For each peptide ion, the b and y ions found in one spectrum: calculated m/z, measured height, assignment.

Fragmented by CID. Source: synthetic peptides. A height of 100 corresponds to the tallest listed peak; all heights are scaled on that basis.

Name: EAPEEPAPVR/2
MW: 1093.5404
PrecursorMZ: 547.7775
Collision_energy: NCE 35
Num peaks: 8
371.240 9 y3+
442.277 2 y4+
447.738 100 y8++
539.330 55 y5+
556.225 3 b5+
668.373 7 y6+
797.415 2 y7+
894.468 5 y8+

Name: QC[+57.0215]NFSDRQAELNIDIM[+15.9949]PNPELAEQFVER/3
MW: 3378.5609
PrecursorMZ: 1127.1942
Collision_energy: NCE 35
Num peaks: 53
403.230 2 y3+
518.717 2 b8++
550.208 5 b4+
554.235 1 b9++
560.785 1 y9++
609.312 8 y10++
618.757 2 b10++
666.333 5 y11++
675.299 2 b11++
678.357 7 y5+
714.859 33 y12++
732.320 8 b12++
752.267 2 b6+
788.377 22 y13++
807.400 16 y6+
844.919 3 y14++
846.376 24 b14++
878.437 23 y7+
902.918 12 b15++
908.368 3 b7+
958.975 13 y16++
976.435 34 b16++
991.521 14 y8+
1015.996 5 y17++
1024.962 3 b17++
1036.427 4 b8+
1072.538 11 y18++
1081.983 9 b18++
1107.464 20 b9+
1172.578 2 y20++
1195.031 2 b20++
1217.616 45 y10+
1236.506 10 b10+
1251.573 10 b21++
1314.658 10 y22++
1331.659 6 y11+
1349.590 10 b11+
1351.613 9 b23++
1372.171 2 y23++
1415.687 5 y24++
1428.712 100 y12+
1463.633 5 b12+
1489.222 1 y25++
1538.711 8 b26++
1546.243 3 y26++
1575.747 23 y13+
1576.717 35 b13+
1626.258 1 y27++
1688.831 5 y14+
1691.744 5 b14+
1803.858 8 y15+
1804.828 18 b15+
1951.864 6 b16+

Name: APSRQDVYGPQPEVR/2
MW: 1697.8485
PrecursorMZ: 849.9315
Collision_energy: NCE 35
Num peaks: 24
274.187 18 y2+
412.230 8 b4+
500.283 12 y4+
522.777 2 y9++
540.289 4 b5+
655.316 84 b6+
713.341 4 b13++
722.371 8 y12++
725.394 13 y6+
754.384 12 b7+
762.876 1 b14++
765.887 20 y13++
782.416 30 y7+
814.413 23 y14++
917.448 15 b8+
945.479 33 y8+
974.469 12 b9+
1044.547 100 y9+
1071.522 2 b10+
1159.574 13 y10+
1199.580 29 b11+
1287.633 14 y11+
1425.676 47 b13+
1524.744 12 b14+

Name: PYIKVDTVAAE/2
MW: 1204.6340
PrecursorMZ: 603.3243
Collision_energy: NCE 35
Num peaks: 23
219.098 16 y2+
261.123 15 b2+
290.135 11 y3+
358.703 2 b6++
374.207 10 b3+
389.203 4 y4+
409.226 1 b7++
458.761 8 b8++
473.266 2 y9++
490.251 7 y5+
494.279 32 b9++
502.302 10 b4+
529.798 100 b10++
554.798 2 y10++
704.346 4 y7+
716.398 17 b6+
817.445 9 b7+
832.441 16 y8+
916.514 54 b8+
945.525 27 y9+
987.551 59 b9+
1058.588 25 b10+
1108.589 3 y10+

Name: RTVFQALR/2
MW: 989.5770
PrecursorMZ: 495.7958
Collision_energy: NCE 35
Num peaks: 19
175.119 33 y1+
244.153 2 y4++
258.156 1 b2+
288.203 71 y2+
316.679 3 b5++
317.687 7 y5++
352.198 4 b6++
357.224 6 b3+
359.240 7 y3+
367.221 2 y6++
417.745 5 y7++
487.299 100 y4+
504.293 27 b4+
632.352 15 b5+
634.367 14 y5+
703.389 35 b6+
733.436 18 y6+
816.473 49 b7+
834.483 39 y7+

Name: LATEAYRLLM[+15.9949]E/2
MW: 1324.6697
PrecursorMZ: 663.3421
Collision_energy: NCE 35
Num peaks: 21
286.176 2 b3+
295.096 46 y2+
339.186 2 y5++
408.180 18 y3+
415.219 6 b4+
486.256 8 b5+
516.298 6 b9++
521.264 22 y4+
571.282 35 y9++
589.816 91 b10++
606.800 5 y10++
649.319 11 b6+
677.365 26 y5+
805.420 31 b7+
840.428 32 y6+
911.466 19 y7+
918.504 29 b8+
1031.588 100 b9+
1040.508 7 y8+
1141.556 9 y9+
1178.624 5 b10+

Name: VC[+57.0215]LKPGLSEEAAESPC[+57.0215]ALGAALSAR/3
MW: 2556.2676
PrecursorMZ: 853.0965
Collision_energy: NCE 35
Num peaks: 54
246.156 2 y2+
260.106 2 b2+
333.188 13 y3+
373.190 5 b3+
446.272 14 y4+
495.263 2 y10++
501.285 5 b4+
517.309 21 y5+
543.790 60 y11++
557.284 4 b10++
587.306 23 y12++
588.346 19 y6+
592.803 9 b11++
598.338 1 b5+
628.321 11 b12++
645.368 73 y7+
651.827 3 y13++
655.360 2 b6+
687.346 5 y14++
692.842 18 b13++
722.864 6 y15++
736.359 46 b14++
758.452 25 y8+
768.444 6 b7+
784.885 2 b15++
787.386 3 y16++
829.489 20 y9+
864.900 1 b16++
895.423 2 y18++
900.419 10 b17++
951.965 1 y19++
956.961 28 b18++
980.476 4 y20++
984.518 5 b9+
985.471 11 b19++
989.520 11 y10+
1020.990 13 b20++
1029.002 6 y21++
1056.509 18 b21++
1086.572 100 y11+
1093.050 2 y22++
1113.561 30 b10+
1149.592 4 y23++
1156.567 11 b23++
1173.604 40 y12+
1184.598 11 b11+
1192.085 2 b24++
1229.607 2 y24++
1255.635 9 b12+
1302.647 11 y13+
1373.684 4 y14+
1384.678 12 b13+
1444.721 1 y15+
1471.710 17 b14+

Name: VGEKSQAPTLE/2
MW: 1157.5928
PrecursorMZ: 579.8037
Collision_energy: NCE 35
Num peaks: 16
261.145 10 y2+
362.192 2 y3+
414.235 3 b4+
449.735 2 b9++
459.245 100 y4+
501.267 2 b5+
506.277 18 b10++
530.282 28 y5+
629.325 8 b6+
658.341 2 y6+
700.362 26 b7+
745.373 10 y7+
797.415 1 b8+
873.468 1 y8+
898.463 4 b9+
1011.547 5 b10+

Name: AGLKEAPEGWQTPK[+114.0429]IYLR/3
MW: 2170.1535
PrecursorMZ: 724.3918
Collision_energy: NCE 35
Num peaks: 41
242.150 2 b3+
285.666 1 b6++
288.203 3 y2+
370.245 3 b4+
398.714 1 b8++
403.748 3 y5++
427.224 3 b9++
451.266 20 y3+
452.274 88 y6++
499.287 9 b5+
502.798 31 y7++
520.264 16 b10++
564.350 16 y4+
566.827 5 y8++
570.325 34 b6+
584.293 17 b11++
634.817 27 b12++
659.867 8 y9++
667.377 11 b7+
683.344 4 b13++
688.378 9 y10++
752.899 3 y11++
796.420 21 b8+
801.425 24 y12++
804.412 8 b14++
806.488 8 y5+
836.944 14 y13++
853.441 29 b9+
860.954 11 b15++
901.465 7 y14++
903.541 100 y6+
942.486 4 b16++
965.513 6 y15++
999.028 8 b17++
1004.589 48 y7+
1022.055 5 y16++
1039.521 26 b10+
1050.565 1 y17++
1132.647 11 y8+
1167.579 16 b11+
1268.627 13 b12+

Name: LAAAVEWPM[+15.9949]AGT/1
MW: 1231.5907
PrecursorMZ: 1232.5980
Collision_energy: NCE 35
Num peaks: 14
426.271 1 b5+
492.212 97 y5+
555.314 5 b6+
678.292 67 y6+
741.393 100 b7+
807.334 18 y7+
838.446 7 b8+
906.403 8 y8+
977.440 7 y9+
985.481 19 b9+
1048.477 12 y10+
1056.518 81 b10+
1113.540 63 b11+
1119.514 2 y11+

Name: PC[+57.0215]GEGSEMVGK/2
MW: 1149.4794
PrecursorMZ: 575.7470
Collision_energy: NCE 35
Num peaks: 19
204.134 15 y2+
258.091 25 b2+
303.203 8 y3+
315.112 4 b3+
434.243 11 y4+
444.155 16 b4+
501.176 3 b5+
527.221 28 y10++
563.286 4 y5+
588.208 1 b6+
650.318 5 y6+
707.339 35 y7+
717.251 10 b7+
836.382 10 y8+
848.291 10 b8+
893.403 100 y9+
947.360 21 b9+
1004.381 4 b10+
1053.434 27 y10+

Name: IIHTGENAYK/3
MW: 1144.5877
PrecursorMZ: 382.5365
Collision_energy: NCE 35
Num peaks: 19
147.113 8 y1+
227.175 18 b2+
248.132 10 y4++
310.176 15 y2+
312.653 10 y5++
326.177 15 b6++
364.234 12 b3+
391.688 5 y7++
418.717 5 b8++
460.217 100 y8++
495.256 20 y4+
500.248 8 b9++
516.759 88 y9++
522.303 5 b5+
624.299 2 y5+
651.346 8 b6+
681.320 2 y6+
782.368 5 y7+
836.426 2 b8+

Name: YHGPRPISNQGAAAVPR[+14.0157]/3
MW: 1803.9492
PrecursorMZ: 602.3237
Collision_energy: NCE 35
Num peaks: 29
189.135 2 y1+
228.106 3 b4++
286.187 14 y2+
299.687 1 y6++
301.130 27 b2+
358.151 4 b3+
385.256 5 y3+
392.227 1 y8++
411.224 2 b7++
449.249 1 y9++
455.204 1 b4+
456.293 13 y4+
511.762 3 b9++
527.330 21 y5+
575.791 27 b10++
598.367 3 y6+
611.305 2 b5+
639.821 22 b12++
655.389 20 y7+
675.339 17 b13++
675.884 4 y13++
710.858 8 b14++
724.410 13 y14++
752.921 100 y15++
760.392 38 b15++
783.447 2 y8+
821.442 2 b7+
908.474 1 b8+
1022.517 2 b9+